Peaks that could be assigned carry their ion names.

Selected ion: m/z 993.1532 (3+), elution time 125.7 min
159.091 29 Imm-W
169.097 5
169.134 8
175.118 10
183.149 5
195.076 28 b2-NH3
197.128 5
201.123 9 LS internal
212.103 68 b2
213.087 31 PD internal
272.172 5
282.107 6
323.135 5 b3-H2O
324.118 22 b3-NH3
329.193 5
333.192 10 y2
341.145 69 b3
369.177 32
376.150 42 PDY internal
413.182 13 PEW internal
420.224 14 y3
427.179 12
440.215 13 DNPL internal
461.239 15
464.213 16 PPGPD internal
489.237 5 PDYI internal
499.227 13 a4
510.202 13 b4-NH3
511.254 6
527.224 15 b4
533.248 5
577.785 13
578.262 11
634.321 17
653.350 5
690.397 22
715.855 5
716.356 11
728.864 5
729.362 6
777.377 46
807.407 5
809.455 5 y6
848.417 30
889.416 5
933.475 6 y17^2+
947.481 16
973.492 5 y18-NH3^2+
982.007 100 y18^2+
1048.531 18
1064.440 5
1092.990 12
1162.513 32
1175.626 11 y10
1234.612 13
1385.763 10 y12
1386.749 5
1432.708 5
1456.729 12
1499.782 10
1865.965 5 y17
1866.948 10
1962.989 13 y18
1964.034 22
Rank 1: NPEWPDYIPPGPDNPLGTHALYLSWK - strong, 90%
Mods: none
Elemental formula: C141H197N33O39
Explained intensity: 55%
Cleavages seen: 10 of 25
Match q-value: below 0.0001
Species: Ruegeria pomeroyi
Precursor neutral mass: 2976.438 Da
Order not shown by the fragments: N1-P2, P5-I8, P10-N14, P15-L16, G17-A20, L21-L23, W25-K26

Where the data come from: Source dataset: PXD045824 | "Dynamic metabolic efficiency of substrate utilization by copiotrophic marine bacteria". Species in the dataset: Alteromonas macleodii and Ruegeria pomeroyi DSS-3. Experimental condition: strain: DSS-3; material: cells; medium: acetate. The proteins had been digested by trypsin. Analysis was carried out on Orbitrap Fusion.